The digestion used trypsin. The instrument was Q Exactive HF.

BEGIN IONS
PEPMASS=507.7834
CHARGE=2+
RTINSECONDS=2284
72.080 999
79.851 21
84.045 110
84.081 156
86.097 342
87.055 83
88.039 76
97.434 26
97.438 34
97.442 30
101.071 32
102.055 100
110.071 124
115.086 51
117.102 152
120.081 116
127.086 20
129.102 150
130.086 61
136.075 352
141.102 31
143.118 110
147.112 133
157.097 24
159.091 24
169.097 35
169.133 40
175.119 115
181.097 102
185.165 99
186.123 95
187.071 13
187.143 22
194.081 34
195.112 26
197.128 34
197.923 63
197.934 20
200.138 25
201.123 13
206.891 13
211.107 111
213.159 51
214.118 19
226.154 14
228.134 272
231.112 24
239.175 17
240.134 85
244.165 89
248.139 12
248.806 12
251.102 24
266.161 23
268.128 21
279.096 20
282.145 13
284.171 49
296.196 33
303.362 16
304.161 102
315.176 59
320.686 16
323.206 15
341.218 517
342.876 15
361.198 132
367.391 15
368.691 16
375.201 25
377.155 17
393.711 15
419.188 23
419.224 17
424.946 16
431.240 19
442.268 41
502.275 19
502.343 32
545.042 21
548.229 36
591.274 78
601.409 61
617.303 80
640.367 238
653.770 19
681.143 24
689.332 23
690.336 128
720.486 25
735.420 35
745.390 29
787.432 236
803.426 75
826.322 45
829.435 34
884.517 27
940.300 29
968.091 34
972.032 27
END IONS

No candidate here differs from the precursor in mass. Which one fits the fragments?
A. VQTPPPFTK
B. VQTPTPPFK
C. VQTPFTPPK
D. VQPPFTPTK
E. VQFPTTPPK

Option E, VQFPTTPPK.

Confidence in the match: high
What each peak is: 72.080: imm(V); 341.218: y3; 228.134: b2; 640.367: y6; 787.432: y7; 84.081: imm(K-17); 129.102: y1-18; 147.112: y1; 120.081: imm(F); 211.107: b2-17; 84.045: imm(Q-17); 244.165: y2; 130.086: y1-17; 442.268: y4; 101.071: imm(Q); 200.138: a2; 375.201: b3; 320.686: y6^2; 323.206: y3-18; 226.154: y2-18